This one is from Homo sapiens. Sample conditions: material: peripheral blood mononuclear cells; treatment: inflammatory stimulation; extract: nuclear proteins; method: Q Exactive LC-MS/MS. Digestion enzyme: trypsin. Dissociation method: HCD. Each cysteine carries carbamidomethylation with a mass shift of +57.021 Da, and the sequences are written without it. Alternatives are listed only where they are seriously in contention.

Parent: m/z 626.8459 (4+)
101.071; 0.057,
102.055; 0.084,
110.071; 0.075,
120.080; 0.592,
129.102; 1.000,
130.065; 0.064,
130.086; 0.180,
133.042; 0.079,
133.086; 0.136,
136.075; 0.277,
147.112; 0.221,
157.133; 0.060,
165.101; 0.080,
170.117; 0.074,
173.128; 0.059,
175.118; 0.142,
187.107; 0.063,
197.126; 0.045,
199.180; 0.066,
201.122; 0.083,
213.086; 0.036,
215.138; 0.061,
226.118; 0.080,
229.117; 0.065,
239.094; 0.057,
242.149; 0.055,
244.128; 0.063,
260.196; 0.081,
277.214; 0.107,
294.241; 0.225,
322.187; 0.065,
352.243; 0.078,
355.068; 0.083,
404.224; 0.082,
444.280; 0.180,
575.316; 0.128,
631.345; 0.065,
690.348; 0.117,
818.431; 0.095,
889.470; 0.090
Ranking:
#1 KFQGVACLDKLIELAKDMPSLK | 90%
Mods: only the fixed ones
Mass error: +0.1 ppm
Backbone bonds with an ion: 9 of 21
From protein: Myeloid cell nuclear differentiation antigen (MNDA, P41218)
Location: 55-76
Species: Homo sapiens
Measured neutral mass: 2503.354 Da
Marked peaks:
- imm Q, 101.071
- imm E, 102.055
- imm F, 120.080
- y(1)-H2O, 129.102
- y(1)-NH3, 130.086
- imm C(cam), 133.042
- y(1), 147.112
- y(2), 260.196
- b(3), 404.224
- y(4), 444.280
- y(5), 575.316
- b(6), 631.345
- y(6), 690.348
- y(7), 818.431
- y(8), 889.470